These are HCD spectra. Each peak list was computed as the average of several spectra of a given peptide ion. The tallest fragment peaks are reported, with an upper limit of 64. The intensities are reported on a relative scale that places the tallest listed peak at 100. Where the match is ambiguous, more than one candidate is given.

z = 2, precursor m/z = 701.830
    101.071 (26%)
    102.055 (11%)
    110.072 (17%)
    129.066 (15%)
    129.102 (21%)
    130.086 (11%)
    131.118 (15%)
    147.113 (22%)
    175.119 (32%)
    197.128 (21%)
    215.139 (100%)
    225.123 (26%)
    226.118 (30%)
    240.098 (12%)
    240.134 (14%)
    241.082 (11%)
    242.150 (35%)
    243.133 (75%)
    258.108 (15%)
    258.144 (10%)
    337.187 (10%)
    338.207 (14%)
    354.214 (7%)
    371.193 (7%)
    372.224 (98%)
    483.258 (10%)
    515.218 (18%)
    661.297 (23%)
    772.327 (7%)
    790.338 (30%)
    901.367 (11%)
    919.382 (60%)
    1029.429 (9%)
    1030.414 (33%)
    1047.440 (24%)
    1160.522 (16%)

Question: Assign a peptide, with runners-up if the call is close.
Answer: ELLQEEC(+57.02)EPQK (prob. 99%)

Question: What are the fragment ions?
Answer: 147.11 = y1; 372.22 = y3; 661.30 = y5; 790.34 = y6; 919.38 = y7; 1047.44 = y8; 1160.52 = y9; 243.13 = b2; 129.10 = y1-H2O; 130.09 = y1-NH3; 258.14 = y2-NH3; 354.21 = y3-H2O; 483.26 = y4-H2O; 772.33 = y6-H2O; 901.37 = y7-H2O; 1029.43 = y8-H2O; 1030.41 = y8-NH3; 515.22 = y8-H2O 2+; 225.12 = b2-H2O; 338.21 = b3-H2O; 102.06 = a1; 215.14 = a2; 226.12 = int PQ; 240.10 = int QE-H2O; 242.15 = int LQ; 258.11 = int QE; 371.19 = int LQE; 101.07 = Imm-Q

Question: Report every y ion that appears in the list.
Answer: y1, y3, y5, y6, y7, y8 and y9.